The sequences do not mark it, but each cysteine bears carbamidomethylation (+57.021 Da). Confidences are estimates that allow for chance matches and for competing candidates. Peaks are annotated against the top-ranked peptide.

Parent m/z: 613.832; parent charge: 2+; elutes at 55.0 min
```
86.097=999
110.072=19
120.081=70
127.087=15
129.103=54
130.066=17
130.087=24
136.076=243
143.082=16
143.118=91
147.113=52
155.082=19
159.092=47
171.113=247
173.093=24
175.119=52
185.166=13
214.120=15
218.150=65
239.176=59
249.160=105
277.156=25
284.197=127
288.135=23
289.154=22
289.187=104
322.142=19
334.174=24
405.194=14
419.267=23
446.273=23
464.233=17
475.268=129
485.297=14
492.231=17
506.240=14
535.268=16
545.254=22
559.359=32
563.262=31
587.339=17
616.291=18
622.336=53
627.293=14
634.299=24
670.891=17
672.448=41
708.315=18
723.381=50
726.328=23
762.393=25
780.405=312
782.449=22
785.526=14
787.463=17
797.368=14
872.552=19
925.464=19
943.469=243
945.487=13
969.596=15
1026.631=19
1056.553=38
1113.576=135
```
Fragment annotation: y1 at 147.11; y2 at 218.15; y3 at 289.19; y4 at 475.27; y5 at 622.34; y6 at 723.38; y7 at 780.41; y8 at 943.47; y9 at 1056.55; y10 at 1113.58; b2 at 171.11; b3 at 284.20; y1-H2O at 129.10; y1-NH3 at 130.09; y7-H2O at 762.39; y8-H2O at 925.46; a2 at 143.12; internal AA at 143.08; internal LY-CO at 249.16; internal LY at 277.16; internal YGT at 322.14; internal GLY at 334.17; internal FWA at 405.19; internal TFWA at 506.24; Imm-L/I at 86.10; Imm-F at 120.08; Imm-Y at 136.08; Imm-W at 159.09
Candidate sequences:
- IGLYGTFWAAK - firm
Intensity explained: 81%
Backbone bonds with an ion: 10 of 10
Protein's organism: Frankia alni
Neutral mass: 1225.649 Da

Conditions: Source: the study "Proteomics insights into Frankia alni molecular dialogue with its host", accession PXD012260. Source species: Frankia alni ACN14a. Digestion enzyme: trypsin. The instrument was Q Exactive.